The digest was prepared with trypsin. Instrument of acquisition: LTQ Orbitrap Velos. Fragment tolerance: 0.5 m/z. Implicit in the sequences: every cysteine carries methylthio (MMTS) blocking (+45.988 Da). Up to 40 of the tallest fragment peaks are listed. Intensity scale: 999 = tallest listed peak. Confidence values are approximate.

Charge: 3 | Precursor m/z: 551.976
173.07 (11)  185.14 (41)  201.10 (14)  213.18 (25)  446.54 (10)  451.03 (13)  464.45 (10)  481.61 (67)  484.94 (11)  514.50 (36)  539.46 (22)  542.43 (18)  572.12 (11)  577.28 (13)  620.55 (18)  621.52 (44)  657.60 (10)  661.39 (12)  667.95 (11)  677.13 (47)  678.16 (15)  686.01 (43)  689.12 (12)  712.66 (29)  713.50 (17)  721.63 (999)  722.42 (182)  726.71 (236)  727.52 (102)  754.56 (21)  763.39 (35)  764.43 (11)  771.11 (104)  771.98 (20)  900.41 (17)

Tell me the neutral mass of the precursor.
1652.906 Da, i.e. (m/z − 1.00728) × 3.

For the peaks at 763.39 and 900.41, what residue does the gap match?
The peaks are 137.02 apart, matching histidine (H) with residue mass 137.06.

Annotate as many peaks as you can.
721.63 y(12)++, 771.11 y(13)++, 621.52 y(10)++, 686.01 y(11)++, 185.14 a(2), 763.39 y(6), 213.18 b(2), 539.46 b(9)++, 900.41 y(7), 764.43 y(6) M+1

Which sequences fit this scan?
IVAEVNKHWLSVMK
How sure: very strong, 99%

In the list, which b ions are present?
b2 and b9.

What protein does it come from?
Inorganic pyrophosphatase (BEMITA_LOCUS9776, A0A9P0CAM6), residues 174 to 187.

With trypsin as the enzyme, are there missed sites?
missed=1; after K7.